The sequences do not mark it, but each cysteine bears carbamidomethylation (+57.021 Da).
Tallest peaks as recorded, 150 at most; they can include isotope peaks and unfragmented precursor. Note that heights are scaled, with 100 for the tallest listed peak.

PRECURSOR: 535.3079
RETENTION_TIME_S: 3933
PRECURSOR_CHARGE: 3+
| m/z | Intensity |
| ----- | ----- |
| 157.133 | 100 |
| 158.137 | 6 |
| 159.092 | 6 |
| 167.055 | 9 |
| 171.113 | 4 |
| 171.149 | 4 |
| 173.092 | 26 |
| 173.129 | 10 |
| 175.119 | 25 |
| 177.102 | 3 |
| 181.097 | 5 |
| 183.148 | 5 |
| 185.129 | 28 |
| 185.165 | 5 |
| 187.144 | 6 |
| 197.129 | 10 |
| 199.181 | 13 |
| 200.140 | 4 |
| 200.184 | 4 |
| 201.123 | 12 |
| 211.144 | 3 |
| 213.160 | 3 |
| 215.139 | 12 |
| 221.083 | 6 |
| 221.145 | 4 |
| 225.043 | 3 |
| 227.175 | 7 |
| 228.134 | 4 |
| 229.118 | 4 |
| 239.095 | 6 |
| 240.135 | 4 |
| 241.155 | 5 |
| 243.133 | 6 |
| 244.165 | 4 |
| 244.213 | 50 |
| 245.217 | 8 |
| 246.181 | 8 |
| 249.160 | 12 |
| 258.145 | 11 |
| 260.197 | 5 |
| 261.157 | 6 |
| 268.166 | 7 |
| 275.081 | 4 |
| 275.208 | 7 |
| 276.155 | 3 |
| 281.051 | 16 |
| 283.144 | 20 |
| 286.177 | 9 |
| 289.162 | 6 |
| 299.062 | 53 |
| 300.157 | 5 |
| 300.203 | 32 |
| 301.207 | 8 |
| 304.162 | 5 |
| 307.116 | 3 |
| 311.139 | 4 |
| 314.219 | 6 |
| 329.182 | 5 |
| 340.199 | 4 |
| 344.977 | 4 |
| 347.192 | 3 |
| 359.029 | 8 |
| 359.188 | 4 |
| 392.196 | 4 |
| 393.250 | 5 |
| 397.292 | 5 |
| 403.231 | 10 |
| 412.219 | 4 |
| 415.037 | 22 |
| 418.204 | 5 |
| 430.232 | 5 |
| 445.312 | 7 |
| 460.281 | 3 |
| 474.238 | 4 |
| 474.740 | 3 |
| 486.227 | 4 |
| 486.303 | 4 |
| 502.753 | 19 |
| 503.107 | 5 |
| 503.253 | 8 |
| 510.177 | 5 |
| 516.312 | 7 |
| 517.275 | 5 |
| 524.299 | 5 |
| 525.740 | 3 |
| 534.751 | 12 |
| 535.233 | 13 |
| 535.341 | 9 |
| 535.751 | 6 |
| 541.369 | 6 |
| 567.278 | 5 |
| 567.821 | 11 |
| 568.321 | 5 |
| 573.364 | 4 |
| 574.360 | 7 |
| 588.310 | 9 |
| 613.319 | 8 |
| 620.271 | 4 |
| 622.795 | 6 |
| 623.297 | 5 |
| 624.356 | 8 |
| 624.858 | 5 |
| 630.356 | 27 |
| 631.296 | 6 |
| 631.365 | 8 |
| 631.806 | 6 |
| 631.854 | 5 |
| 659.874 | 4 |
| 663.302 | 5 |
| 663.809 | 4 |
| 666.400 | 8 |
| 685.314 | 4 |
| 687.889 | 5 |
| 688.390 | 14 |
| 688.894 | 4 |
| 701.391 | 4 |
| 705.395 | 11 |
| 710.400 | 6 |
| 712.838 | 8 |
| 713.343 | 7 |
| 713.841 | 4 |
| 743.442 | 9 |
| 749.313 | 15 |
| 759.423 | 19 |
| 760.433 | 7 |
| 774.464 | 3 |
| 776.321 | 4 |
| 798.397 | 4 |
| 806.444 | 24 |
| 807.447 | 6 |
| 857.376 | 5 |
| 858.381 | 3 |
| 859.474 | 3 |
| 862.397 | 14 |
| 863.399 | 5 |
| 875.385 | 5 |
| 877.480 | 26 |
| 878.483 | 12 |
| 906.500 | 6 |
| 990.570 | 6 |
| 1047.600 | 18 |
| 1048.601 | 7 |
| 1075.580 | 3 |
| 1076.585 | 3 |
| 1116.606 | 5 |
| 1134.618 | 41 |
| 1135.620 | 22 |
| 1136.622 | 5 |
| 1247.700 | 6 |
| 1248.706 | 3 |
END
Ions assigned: 157.133 = a2, 158.137 = a2 13C, 185.129 = b2, 240.135 = internal ISG-H2O, 258.145 = internal ISG, 268.166 = b3-H2O, 275.208 = y2, 286.177 = b3, 300.157 = internal EGL, 329.182 = internal AISG, 430.232 = y8-H2O 2+, 445.312 = y4, 524.299 = y10 2+, 567.821 = y11 2+, 568.321 = y11 2+ 13C, 574.360 = y5, 624.356 = y12 2+, 624.858 = y12 2+ 13C, 659.874 = y13 2+, 701.391 = y14-H2O 2+, 705.395 = y6, 710.400 = y14 2+, 806.444 = y7, 807.447 = y7 13C, 859.474 = y8-H2O, 877.480 = y8, 878.483 = y8 13C, 990.570 = y9, 1047.600 = y10, 1048.601 = y10 13C, 1116.606 = y11-H2O, 1134.618 = y11, 1135.620 = y11 13C, 1136.622 = y11 13C2, 1247.700 = y12, 1248.706 = y12 13C
Peptide call: AITAISGLATMEGLKK
Confidence: confident
Modifications: none
Calculated monoisotopic mass: 1602.9015 Da
Precursor mass error: +0.2 ppm
Intensity explained: 32%
Measured neutral mass: 1602.902 Da
Residues whose order the peaks leave open: A1-I2, G13-L14

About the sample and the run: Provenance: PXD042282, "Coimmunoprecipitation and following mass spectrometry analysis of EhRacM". Derived from Entamoeba histolytica HM-1:IMSS. Sample details: strain: HM-1:IMSS; material: trophozoites; genotype: empty vector (pEhEx-HA mock); treatment: DSP crosslinking; medium: BIS medium; extract: anti-HA co-immunoprecipitation eluate. The sample was digested using trypsin. The experiment used Orbitrap Fusion Lumos as its mass spectrometer.